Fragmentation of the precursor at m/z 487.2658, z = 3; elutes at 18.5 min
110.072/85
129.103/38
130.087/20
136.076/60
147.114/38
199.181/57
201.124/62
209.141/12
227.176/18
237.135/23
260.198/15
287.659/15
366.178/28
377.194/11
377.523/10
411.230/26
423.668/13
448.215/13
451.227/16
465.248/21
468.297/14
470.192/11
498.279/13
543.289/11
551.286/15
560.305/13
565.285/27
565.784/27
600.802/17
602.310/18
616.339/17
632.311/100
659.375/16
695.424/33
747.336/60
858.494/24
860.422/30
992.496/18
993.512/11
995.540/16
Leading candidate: DLHVHYGGIHALK (99%)
Chemical formula: C67H102N20O17
Calculated monoisotopic mass: 1458.7732 Da
Error: +1.6 ppm
Intensity explained: 61%
Neutral mass: 1458.776 Da
Residues the ladder does not order: D1-L2, G7-I9
Interpreted peaks: y1 +K = 147.11 | y2 +L = 260.20 | y4 +HA = 468.30 | y7 +GGI = 695.42 | y8 +Y = 858.49 | y9 +H = 995.54 | y9^2+ = 498.28 | y11^2+ +HV = 616.34 | y11^3+ = 411.23 | b3 +DLH = 366.18 | b4 +V = 465.25 | b5 +H = 602.31 | b9 = 992.50 | b10^2+ +H = 565.29 | b11^2+ +A = 600.80 | y1-18 = 129.10 | y1-17 = 130.09 | a2 = 201.12 | internal HV-28 = 209.14 | internal HV = 237.14 | imm(H) = 110.07 | imm(Y) = 136.08 | b10^2+ isotope = 565.78

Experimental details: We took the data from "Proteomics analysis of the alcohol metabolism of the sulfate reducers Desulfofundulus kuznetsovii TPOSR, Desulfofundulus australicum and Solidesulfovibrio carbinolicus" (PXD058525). Recorded for this sample: material: cells; genotype: wild type; treatment: electron donor: methanol; dose: 20 mM; medium: sulfate basal medium with cobalt and vitamin B12; time: mid-exponential phase. Proteolysis: trypsin. Acquisition: HCD on Orbitrap Exploris 480.